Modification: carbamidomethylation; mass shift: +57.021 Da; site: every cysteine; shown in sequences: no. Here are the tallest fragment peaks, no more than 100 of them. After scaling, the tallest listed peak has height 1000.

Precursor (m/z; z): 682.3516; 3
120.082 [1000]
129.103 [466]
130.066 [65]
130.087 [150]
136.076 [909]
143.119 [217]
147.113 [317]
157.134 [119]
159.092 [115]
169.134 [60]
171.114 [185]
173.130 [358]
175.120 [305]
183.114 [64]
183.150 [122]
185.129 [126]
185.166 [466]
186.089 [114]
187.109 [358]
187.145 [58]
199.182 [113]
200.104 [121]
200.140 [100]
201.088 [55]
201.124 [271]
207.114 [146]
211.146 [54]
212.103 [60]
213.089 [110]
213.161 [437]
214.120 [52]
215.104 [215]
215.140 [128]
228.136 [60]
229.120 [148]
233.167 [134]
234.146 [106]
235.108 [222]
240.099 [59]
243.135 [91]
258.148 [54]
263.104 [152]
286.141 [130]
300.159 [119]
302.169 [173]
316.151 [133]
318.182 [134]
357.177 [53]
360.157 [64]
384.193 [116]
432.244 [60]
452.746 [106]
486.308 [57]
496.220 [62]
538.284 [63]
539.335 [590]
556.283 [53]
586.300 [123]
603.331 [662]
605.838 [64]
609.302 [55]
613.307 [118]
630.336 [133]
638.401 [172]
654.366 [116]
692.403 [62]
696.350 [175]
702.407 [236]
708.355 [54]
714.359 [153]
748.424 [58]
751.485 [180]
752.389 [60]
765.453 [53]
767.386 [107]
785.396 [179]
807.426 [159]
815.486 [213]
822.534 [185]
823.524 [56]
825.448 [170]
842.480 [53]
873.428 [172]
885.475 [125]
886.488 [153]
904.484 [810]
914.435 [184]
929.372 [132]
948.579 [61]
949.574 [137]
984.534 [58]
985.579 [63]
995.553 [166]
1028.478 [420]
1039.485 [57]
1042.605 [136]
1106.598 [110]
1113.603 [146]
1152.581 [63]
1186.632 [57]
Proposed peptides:
1. M[Oxidation]LAE[Dehydrated]IGTAENIPDFIEGVK | 65%
2. M[Oxidation]LAEIGT[Dehydrated]AENIPDFIEGVK | 15%
The doubt is over which residue is modified.
Neutral mass: 2044.033 Da
Labelled peaks, taking the likeliest candidate: 120.082 F immonium; 129.103 y1-H2O; 130.087 y1-NH3; 147.113 y1; 286.141 internal-EGV; 300.159 internal-IEG; 357.177 internal-ENI; 360.157 internal-PDF; 432.244 y4; 452.746 y8++; 556.283 b5; 613.307 b6; 692.403 y6; 696.350 b7-H2O; 708.355 y13-NH3++; 714.359 b7; 767.386 b8-H2O; 785.396 b8; 807.426 y7; 904.484 y8; 914.435 b9; 1028.478 b10; 1113.603 y10-H2O

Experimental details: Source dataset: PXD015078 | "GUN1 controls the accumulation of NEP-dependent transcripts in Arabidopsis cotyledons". Origin (species): Arabidopsis thaliana. Conditions of this sample: strain: Col-0; genotype: wild type; material: seedlings (cotyledons); treatment: none (no lincomycin); time: 6 days after sowing; extract: soluble protein fraction. The protein sample was treated with trypsin for digestion. The data come from Q Exactive.